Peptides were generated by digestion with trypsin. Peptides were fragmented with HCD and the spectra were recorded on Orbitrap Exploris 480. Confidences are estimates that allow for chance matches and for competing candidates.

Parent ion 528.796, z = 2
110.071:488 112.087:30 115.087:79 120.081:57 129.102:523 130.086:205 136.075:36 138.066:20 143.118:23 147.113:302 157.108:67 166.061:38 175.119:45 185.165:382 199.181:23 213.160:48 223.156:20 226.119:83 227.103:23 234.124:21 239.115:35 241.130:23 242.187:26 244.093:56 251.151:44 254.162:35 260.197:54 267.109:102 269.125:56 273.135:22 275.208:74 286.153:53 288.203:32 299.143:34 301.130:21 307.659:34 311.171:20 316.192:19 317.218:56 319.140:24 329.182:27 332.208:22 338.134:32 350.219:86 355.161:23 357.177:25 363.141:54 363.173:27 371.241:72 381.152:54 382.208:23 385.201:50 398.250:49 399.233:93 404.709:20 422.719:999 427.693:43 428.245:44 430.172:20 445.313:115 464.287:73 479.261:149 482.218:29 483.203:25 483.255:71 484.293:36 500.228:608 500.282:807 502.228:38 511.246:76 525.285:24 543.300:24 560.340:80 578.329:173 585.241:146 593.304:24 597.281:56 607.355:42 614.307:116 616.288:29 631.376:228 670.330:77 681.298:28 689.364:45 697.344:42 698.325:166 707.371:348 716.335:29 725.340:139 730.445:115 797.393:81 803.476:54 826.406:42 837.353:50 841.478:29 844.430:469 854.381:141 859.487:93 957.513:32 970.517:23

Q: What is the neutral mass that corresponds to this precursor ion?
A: The expression (m/z − 1.00728) × 2 evaluates to 1055.577 Da.

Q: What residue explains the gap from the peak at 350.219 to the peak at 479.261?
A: The gap amounts to 129.042; the matching residue is glutamate (E) at residue mass 129.043.

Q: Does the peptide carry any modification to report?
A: Negative.

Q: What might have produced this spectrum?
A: VIHENFGLK
ID confidence: confident

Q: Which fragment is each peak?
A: imm H (110.07); imm F (120.08); y1-H2O (129.10); y1-NH3 (130.09); y1 (147.11); a2 (185.17); b2 (213.16); int(IH-CO) (223.16); int(HE-CO) (239.12); y2-H2O (242.19); int(EN) (244.09); int(IH) (251.15); y2 (260.20); int(HE) (267.11); y3 (317.22); int(NFG) (319.14); b3-H2O (332.21); b3 (350.22); int(HEN-H2O) (363.14); int(HEN) (381.15); y7++ (422.72); y4 (464.29); b4 (479.26); y5 (578.33); b5 (593.30); y6-H2O (689.36); y6 (707.37); b7 (797.39); y7 (844.43); y8 (957.51)
Further peaks fit a co-eluting peptide: RPMDPQEVADGLKK (3+, m/z 528.61): b2 (254.16); y2 (275.21); b3 (385.20); y4 (445.31); b4 (500.23); y5 (560.34); b5 (597.28); y6 (631.38); b6 (725.34); y7 (730.45); b7 (854.38); y8 (859.49)